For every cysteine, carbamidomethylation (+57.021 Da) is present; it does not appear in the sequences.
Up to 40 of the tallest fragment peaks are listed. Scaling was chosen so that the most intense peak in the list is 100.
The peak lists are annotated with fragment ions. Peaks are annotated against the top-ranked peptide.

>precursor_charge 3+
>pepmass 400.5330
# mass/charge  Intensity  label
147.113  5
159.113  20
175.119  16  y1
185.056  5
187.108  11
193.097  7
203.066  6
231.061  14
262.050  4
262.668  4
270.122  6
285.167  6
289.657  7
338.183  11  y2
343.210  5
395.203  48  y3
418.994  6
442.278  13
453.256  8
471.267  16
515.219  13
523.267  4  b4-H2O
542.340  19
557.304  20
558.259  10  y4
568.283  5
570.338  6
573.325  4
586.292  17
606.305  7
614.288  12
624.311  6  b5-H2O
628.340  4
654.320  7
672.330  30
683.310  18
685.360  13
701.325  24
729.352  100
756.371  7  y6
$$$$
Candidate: EWKPTYGYR, 99%
Mods: none; Elemental formula: C57H78N14O15; Theoretical neutral mass: 1198.5771 Da; Precursor mass error: +0.1 ppm; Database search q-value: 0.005; Protein: Ribosome biogenesis regulatory protein homolog (rrsr-1, Q9XVT0); Neutral mass: 1198.577 Da

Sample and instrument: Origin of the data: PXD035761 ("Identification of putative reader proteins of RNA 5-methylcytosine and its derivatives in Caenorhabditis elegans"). This sample is of Caenorhabditis elegans origin. Sample details: material: whole worm lysate, RNA bait pulldown; time: gravid adult; medium: NGM plates with E. coli HB101. The peptides come from proteins digested with trypsin. Note that the instrument was Q Exactive. Charge deconvolution was applied to those fragments whose charge was readable.